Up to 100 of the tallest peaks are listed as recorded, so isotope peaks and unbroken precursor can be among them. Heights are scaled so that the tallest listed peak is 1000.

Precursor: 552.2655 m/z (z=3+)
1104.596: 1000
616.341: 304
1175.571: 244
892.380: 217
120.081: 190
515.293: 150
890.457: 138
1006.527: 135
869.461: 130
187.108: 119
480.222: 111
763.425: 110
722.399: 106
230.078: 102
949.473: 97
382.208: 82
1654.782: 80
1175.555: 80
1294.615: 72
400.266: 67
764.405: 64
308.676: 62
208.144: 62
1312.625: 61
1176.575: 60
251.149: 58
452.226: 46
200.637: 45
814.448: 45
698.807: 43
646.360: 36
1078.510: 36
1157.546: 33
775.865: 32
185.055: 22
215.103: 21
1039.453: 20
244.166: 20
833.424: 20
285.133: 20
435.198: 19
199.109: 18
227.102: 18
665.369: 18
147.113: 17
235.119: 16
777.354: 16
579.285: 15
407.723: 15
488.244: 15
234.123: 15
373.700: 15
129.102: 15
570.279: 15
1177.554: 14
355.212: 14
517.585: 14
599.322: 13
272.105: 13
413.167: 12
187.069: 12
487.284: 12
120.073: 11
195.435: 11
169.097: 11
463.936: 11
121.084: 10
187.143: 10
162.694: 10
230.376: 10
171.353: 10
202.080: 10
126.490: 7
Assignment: DNLHPEGEFTDRPK
Confidence in the match: 99%
PTMs: none
Chemical formula: C71H107N21O25
Cleavages seen: 11 of 13
Precursor neutral mass: 1653.775 Da
Residues whose order the peaks leave open: D1-N2, G7-E8
Interpreted peaks: [(120.081, "Imm-F"), (121.084, "Imm-F M+1"), (129.102, "y1-H2O"), (147.113, "y1"), (199.109, "PE-CO internal"), (200.637, "y3^2"), (202.080, "a2"), (227.102, "PE internal"), (230.078, "b2"), (235.119, "HP internal"), (244.166, "y2"), (251.149, "LH internal"), (308.676, "y5^2"), (382.208, "y6^2"), (400.266, "y3"), (413.167, "PEGE internal"), (452.226, "a4"), (480.222, "b4"), (515.293, "y4"), (579.285, "y10-H2O^2"), (616.341, "y5"), (892.380, "b8"), (949.473, "y8"), (1039.453, "b9"), (1078.510, "y9"), (1175.571, "y10"), (1176.575, "y10 M+1"), (1294.615, "y11-H2O"), (1312.625, "y11"), (1654.782, "parent")]

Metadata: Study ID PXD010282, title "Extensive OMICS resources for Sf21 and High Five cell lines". Species listed for the study: Spodoptera frugiperda and Trichoplusia ni. Conditions of this sample: strain: High Five; material: cells; extract: tryptic peptides, high pH reversed-phase prefractionated; method: MaxQuant Andromeda peak list, HCD FTMS. Enzyme: trypsin. The peak lists were processed by MaxQuant, which moves fragments of known charge to their 1+ m/z.